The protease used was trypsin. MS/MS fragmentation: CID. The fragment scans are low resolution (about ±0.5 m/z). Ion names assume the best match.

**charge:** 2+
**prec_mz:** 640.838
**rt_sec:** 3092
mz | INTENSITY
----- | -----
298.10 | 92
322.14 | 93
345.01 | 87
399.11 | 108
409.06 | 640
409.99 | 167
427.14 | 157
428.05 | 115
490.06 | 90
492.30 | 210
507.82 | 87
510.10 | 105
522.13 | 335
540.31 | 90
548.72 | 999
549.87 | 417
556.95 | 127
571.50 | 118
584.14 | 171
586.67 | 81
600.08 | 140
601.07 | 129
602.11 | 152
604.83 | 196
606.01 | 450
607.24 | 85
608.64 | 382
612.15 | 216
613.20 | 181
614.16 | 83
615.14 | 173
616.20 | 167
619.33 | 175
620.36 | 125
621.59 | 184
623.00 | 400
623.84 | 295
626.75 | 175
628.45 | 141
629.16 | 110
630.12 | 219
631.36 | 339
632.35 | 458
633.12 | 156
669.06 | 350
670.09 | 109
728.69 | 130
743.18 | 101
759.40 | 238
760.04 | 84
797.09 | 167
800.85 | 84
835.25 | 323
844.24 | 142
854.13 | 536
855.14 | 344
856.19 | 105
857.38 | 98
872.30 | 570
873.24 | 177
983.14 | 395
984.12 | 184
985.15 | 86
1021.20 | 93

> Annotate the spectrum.
  322.14 y(2)
  409.06 y(3)
  522.13 y(4)
  669.06 y(5)
  797.09 y(6)
  854.13 y(7)
  983.14 y(8)
  492.30 y(8)(2+)
  548.72 y(9)(2+)
  298.10 b(3)
  427.14 b(4)
  612.15 b(6)
  759.40 b(7)
  872.30 b(8)
  399.11 a(4) or y(6)(2+)
  631.36 prec-H2O(2+)
  409.99 y(3) 13C
  670.09 y(5) 13C
  855.14 y(7) 13C
  873.24 b(8) 13C
  984.12 y(8) 13C

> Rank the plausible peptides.
ALIEGQFLSM(+15.99)R
Conf.: 98%

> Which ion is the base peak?
The signal at m/z 548.72 is annotated y(9)(2+): the last 9 residues (IEGQFLSMR), charge 2+.